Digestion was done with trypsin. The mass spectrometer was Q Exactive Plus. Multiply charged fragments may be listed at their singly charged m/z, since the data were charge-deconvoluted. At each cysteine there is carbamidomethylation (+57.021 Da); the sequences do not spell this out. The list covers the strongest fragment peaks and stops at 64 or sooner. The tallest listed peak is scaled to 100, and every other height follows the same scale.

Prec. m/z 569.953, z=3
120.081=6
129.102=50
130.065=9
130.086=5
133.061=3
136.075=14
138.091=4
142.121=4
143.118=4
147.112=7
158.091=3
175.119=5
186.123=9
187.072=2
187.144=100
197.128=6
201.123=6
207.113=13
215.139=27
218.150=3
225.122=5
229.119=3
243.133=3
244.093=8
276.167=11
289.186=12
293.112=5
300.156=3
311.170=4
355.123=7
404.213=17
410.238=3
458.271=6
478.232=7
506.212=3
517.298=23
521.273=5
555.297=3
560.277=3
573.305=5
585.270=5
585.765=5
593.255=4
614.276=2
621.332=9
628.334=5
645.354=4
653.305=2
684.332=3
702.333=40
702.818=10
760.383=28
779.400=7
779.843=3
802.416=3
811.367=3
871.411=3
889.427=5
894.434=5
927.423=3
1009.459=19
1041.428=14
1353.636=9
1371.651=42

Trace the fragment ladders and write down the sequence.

For the precursor at m/z 569.953 in charge state 3+, the neutral mass is 1706.837 Da.

Beginning at water plus a proton (19.018), read the y ions from the C-terminus:
y1 147.112: +128.094 = K
y2 218.150: +71.038 = A
y3 289.186: +71.036 = A
y4 404.213: +115.027 = D
y5 517.298: +113.085 = L/I
y6 645.354: +128.056 = Q
y7 760.383: +115.029 = D
y8 889.427: +129.044 = E
From the last y ion to the intact peptide (MH+): 818.42 = a stretch that the mass alone does not identify

b ladder from the N-terminus, baseline proton = 1.007:
b2 243.133: +242.126 = a gap that could be E + L/I, or K + N
b3 300.156: +57.023 = G

From b 300.156, y 889.427 and the neutral mass: 519.27 = a stretch that the mass alone does not identify

These singly charged ions give only part of the sequence: <242.126>G<519.27>EDQLDAAK. L = Leu or Ile.

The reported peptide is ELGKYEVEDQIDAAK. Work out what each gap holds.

EL accounts for the 242.126 gap (calc. 242.127).
KYEV accounts for the 519.27 gap (calc. 519.269).
The peptide's calculated mass is 1706.836 Da.

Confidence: 99%
Marked peaks: 129.102 [y1-H2O] | 760.383 [y7] | 215.139 [a2] | 517.298 [y5] | 404.213 [y4] | 136.075 [imm Y] | 289.186 [y3] | 147.112 [y1] | 478.232 [int GKYE] | 201.123 [y2-NH3] | 889.427 [y8] | 573.305 [b5-H2O] | 130.086 [y1-NH3] | 628.334 [y6-NH3] | 225.122 [b2-H2O] | 645.354 [y6] | 218.150 [y2] | 871.411 [y8-H2O] | 243.133 [b2] | 410.238 [b4-H2O] | 300.156 [b3]